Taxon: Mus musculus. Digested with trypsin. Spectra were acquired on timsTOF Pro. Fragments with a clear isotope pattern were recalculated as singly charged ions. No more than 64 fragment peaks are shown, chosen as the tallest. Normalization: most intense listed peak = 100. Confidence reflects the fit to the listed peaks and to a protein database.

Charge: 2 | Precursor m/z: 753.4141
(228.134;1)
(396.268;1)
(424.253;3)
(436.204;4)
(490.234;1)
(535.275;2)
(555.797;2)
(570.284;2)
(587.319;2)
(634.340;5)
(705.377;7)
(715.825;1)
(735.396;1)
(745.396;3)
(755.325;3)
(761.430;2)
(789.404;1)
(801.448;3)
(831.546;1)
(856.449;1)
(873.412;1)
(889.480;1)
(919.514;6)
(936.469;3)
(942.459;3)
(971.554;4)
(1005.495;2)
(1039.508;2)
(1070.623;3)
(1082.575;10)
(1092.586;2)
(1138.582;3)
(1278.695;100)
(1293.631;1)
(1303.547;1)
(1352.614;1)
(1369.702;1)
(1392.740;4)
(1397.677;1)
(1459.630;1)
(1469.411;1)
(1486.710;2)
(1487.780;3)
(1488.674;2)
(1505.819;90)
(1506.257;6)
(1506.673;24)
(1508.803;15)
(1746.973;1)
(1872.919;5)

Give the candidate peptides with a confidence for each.
#1 LNPVYK[+86.0368]AVVSSDK - 0.90

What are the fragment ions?
  1278.695 y11
  1505.819 parent
  1082.575 y9
  705.377 y7
  919.514 y8
  634.340 y6
  1392.740 y12
  971.554 b8
  436.204 y4
  424.253 b4
  1070.623 b9
  801.448 b6
  570.284 b5-NH3
  535.275 y5
  587.319 b5
  228.134 b2

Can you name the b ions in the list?
b2, b4, b5, b6, b8 and b9.